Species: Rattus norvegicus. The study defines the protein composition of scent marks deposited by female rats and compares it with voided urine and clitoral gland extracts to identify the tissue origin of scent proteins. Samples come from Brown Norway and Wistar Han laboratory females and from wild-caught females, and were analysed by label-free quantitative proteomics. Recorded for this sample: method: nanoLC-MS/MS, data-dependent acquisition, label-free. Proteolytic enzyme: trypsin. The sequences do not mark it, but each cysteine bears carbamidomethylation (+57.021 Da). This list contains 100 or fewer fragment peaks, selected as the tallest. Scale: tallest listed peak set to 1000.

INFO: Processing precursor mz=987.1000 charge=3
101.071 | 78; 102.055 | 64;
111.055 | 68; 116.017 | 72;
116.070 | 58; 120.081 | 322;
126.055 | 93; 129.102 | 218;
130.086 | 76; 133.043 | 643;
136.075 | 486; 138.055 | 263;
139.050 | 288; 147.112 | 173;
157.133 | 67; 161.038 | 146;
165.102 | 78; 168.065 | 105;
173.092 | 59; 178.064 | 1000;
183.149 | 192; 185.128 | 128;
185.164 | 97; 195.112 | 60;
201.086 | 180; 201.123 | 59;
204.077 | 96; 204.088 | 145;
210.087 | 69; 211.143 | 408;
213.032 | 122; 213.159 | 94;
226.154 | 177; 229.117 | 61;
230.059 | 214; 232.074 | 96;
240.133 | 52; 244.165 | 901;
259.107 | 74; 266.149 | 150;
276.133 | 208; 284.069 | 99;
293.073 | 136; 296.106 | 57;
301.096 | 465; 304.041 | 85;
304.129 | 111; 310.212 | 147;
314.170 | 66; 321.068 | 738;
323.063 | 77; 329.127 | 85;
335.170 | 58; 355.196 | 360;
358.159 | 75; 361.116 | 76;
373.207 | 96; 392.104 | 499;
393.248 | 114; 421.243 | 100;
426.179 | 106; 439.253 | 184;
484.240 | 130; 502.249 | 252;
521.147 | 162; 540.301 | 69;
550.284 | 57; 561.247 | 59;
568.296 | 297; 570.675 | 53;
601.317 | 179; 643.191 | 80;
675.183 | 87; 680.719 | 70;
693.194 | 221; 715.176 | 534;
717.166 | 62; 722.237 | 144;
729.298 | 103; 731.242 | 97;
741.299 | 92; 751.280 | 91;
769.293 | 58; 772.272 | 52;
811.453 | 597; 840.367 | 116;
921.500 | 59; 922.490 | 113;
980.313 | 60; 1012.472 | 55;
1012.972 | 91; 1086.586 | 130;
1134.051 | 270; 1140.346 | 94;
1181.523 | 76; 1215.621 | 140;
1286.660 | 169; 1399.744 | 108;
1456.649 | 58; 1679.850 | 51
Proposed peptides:
1) CCAEGDPPACYGTVLAEFQPLVEEPK with a sodium ion in place of a proton (+21.982 Da) (unlocalised) - 90%
From protein: Albumin (Alb, P02770)
Protein positions: 384-409
Species: Rattus norvegicus
Precursor neutral mass: 2958.278 Da
What each peak is: 244.165 = y2; 321.068 = b2; 133.043 = a1; 811.453 = y7; 715.176 = b6; 392.104 = b3; 136.075 = immonium Y; 211.143 = int. PL; 355.196 = y3-H2O; 120.081 = immonium F; 568.296 = int. PLVEE; 502.249 = y4; 129.102 = y1-H2O; 276.133 = int. FQ; 183.149 = int. PL-CO; 439.253 = int. PLVE; 201.086 = int. AE; 601.317 = y5; 226.154 = y2-H2O; 147.112 = y1; 1286.660 = y11; 521.147 = b4; 266.149 = int. PPA; 310.212 = int. PLV; 1215.621 = y10; 293.073 = a2; 484.240 = y4-H2O; 1086.586 = y9; 185.128 = int. LA; 922.490 = y8-NH3; 1399.744 = y12; 426.179 = int. PPAC; 185.164 = int. VL-CO; 232.074 = int. CA; 204.077 = int. CA-CO; 373.207 = y3; 1140.346 = b10; 213.159 = int. VL; 329.127 = int. PAC; 101.071 = immonium Q; 361.116 = int. CAE; 130.086 = y1-NH3; 358.159 = int. VEE; 157.133 = int. LA-CO; 314.170 = int. LAE; 102.055 = immonium E; 229.117 = int. VE; 195.112 = int. PP; 980.313 = b9; 921.500 = y8-H2O; 173.092 = int. AE-CO; 201.123 = int. TV